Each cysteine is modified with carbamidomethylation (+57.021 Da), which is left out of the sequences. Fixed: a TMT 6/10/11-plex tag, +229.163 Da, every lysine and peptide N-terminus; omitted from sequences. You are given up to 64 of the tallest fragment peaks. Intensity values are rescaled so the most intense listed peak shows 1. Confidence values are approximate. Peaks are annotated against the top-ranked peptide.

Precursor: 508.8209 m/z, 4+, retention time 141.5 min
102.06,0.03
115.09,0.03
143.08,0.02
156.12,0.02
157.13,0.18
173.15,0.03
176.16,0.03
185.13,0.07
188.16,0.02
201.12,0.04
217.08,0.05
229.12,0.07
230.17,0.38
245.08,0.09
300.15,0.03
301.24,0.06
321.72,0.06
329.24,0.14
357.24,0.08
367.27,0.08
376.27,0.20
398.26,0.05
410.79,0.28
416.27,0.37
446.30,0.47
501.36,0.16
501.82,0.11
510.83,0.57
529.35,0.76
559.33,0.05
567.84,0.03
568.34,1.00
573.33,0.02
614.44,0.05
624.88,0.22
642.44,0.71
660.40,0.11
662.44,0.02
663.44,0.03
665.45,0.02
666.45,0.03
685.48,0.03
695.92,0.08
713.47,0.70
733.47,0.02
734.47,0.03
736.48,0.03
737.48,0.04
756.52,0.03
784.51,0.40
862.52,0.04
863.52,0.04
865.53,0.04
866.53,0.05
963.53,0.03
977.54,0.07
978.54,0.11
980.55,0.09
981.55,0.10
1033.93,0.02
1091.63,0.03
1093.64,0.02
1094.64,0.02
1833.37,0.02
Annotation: y6++ (568.34) | b3+ (529.35) | b4+ (642.44) | b5+ (713.47) | y5++ (510.83) | y4++ (446.30) | b6+ (784.51) | whole tag (230.17) | b2+ (416.27) | y3++ (410.79) | y7++ (624.88) | y1+ (376.27) | internal-LA-CO (157.13) | a3+ (501.36) | b1+ (329.24) | y5-H2O++ (501.82) | y8++ (660.40) | internal-DE (245.08) | y2++ (367.27) | y9++ (695.92) | internal-LA (185.13) | internal-ID (229.12) | a1+ (301.24) | y6-H2O++ (559.33) | a4+ (614.44) | b2-H2O+ (398.26) | internal-DE-CO (217.08) | internal-SI (201.12) | internal-AA-CO (115.09) | internal-AID (300.15) | a5+ (685.48) | a6+ (756.52) | E immonium (102.06) | internal-AA (143.08)
Assignment: VSILAAIDEASKK
Certainty: 99%
Monoisotopic mass: 2031.2548 Da
Precursor mass error: -0.2 ppm
Intensity explained: 86%
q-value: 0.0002
Source protein: Apolipoprotein A-I (APOA1, P15497)
Organism: Bos taurus
Measured neutral mass: 2031.254 Da
Residues whose order the peaks leave open: none

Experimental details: Sample source (organism): Mus musculus. The sample: material: primary lung fibroblasts; tmt channels: control, hypoosmotic, hyperosmotic, low temperature, high temperature (duplicates) mixed in one run. Protease: trypsin. Instrument used: Q Exactive. Fragmentation used: HCD.